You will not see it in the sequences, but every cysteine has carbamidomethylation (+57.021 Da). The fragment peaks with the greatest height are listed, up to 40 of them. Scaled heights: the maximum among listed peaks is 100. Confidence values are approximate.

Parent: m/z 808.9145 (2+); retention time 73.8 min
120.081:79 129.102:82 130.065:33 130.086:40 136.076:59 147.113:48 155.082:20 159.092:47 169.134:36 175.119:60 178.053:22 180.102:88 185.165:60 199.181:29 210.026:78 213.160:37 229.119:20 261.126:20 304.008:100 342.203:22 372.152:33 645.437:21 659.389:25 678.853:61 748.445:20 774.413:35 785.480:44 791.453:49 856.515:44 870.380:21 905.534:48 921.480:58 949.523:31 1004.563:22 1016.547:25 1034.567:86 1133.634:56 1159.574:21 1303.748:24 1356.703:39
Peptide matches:
- LM(ox)PGWCAPISDLLK (prob. 90%)
Elemental formula: C73H117N17O20S2 | Bond coverage: 5 of 13 | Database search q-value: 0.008 | Order not fixed by the main ion series: L1-M2, P3-W5, P8-L13
Annotation: y1-H2O+ (129.102) | y12++ (678.853) | y1+ (147.113) | immonium W (159.092) | y7+ (785.480) | y8+ (856.515) | y1-NH3+ (130.086) | y12+ (1356.703) | y9+ (1016.547) | int. DLL (342.203) | b2+ (261.126)

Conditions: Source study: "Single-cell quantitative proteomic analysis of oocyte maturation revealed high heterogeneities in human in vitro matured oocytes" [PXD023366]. The sample is from Homo sapiens. The sample: material: oocyte (single cell); time: metaphase II; treatment: in vitro maturation. The proteins underwent trypsin digestion. Spectra were recorded on Q Exactive HF using HCD fragmentation.